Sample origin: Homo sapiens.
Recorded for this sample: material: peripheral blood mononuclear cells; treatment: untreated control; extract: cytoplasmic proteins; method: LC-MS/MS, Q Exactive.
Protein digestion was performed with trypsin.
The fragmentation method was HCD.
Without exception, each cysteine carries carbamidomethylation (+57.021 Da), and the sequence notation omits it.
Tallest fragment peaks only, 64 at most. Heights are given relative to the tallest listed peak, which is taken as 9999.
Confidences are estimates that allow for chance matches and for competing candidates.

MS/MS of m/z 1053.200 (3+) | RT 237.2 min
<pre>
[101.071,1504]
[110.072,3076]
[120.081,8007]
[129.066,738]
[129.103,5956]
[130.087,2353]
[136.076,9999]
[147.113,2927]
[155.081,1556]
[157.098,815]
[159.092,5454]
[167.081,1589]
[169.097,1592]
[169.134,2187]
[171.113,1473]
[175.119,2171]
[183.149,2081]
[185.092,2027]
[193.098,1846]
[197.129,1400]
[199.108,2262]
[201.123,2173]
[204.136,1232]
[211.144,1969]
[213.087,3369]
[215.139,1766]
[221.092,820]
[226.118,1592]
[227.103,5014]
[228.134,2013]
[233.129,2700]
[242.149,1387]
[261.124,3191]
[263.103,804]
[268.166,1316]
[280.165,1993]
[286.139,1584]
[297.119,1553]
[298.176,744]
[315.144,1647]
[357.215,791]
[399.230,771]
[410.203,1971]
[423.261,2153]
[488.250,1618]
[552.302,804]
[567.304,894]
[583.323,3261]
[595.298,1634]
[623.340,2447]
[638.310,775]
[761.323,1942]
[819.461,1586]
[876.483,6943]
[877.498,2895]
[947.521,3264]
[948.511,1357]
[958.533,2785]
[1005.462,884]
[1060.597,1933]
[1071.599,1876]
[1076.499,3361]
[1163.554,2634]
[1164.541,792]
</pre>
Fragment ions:
* 147.11 = y(1) +K
* 423.26 = y(3) +YL
* 552.30 = y(4) +E
* 623.34 = y(5) +A
* 819.46 = y(7) +PV
* 876.48 = y(8) +G
* 947.52 = y(9) +A
* 1060.60 = y(10) +L
* 221.09 = b(2) +GY
* 1005.46 = b(11)
* 1076.50 = b(12) +A
* 129.10 = y(1)-H2O
* 130.09 = y(1)-NH3
* 193.10 = a(2)
* 226.12 = int(AGP)
* 242.15 = int(LAG)
* 268.17 = int(PVA)
* 488.25 = int(PYVQ)
* 101.07 = Q immonium
* 120.08 = F immonium
* 136.08 = Y immonium
Candidate: GYADSPSKAGAAPYVQAFDSLLAGPVAEYLK with an M+1 precursor [80%]; alternatively GYADSPSKAGAAPYVQ(+0.98)AFDSLLAGPVAEYLK [5%]
From protein: Adenylyl cyclase-associated protein 1 (CAP1, Q01518)
Protein positions: 30-60
Measured neutral mass: 3156.578 Da (M+1 peak)